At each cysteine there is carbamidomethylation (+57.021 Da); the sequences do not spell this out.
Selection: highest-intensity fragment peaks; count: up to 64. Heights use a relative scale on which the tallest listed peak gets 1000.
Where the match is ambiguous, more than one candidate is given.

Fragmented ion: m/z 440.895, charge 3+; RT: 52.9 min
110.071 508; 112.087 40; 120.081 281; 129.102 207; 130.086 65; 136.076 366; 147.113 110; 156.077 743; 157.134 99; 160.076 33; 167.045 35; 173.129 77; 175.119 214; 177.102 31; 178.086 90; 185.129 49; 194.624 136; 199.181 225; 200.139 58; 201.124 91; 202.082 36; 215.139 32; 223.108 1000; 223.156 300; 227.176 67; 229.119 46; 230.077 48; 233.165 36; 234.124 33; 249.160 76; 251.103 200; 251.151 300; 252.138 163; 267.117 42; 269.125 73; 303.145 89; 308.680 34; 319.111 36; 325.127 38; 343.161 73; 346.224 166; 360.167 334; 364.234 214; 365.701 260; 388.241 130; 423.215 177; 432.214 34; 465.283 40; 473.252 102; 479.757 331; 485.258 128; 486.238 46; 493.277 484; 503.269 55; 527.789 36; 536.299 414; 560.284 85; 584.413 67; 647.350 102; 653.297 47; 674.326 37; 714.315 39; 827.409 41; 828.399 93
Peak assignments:
y1 156.077
y2 303.145
y3 360.167
y4 473.252
y5 560.284
y6 674.326
y8 828.399
b2 251.151
b3 364.234
b4 493.277
b6 647.350
y7-17 714.315
b3-18 346.224
a2 223.156
a4 465.283
internal SI-28 173.129
internal II-28 199.181
internal SI 201.124
internal NS 202.082
internal II 227.176
internal PGN 269.125
H immonium 110.071
F immonium 120.081
Assignment: HIIEPGNSIGFH
Certainty: confident
PTMs: none | Monoisotopic mass: 1319.6622 Da | Matched intensity: 47% | Bond coverage: 9 of 11 | Neutral mass: 1319.663 Da | Peptide ends: one end was not made by the enzyme | Order not fixed by the main ion series: H1-I2, P5-G6

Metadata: Proteins were digested with trypsin. The mass spectrometer used was Orbitrap Exploris 480, with HCD as the fragmentation method.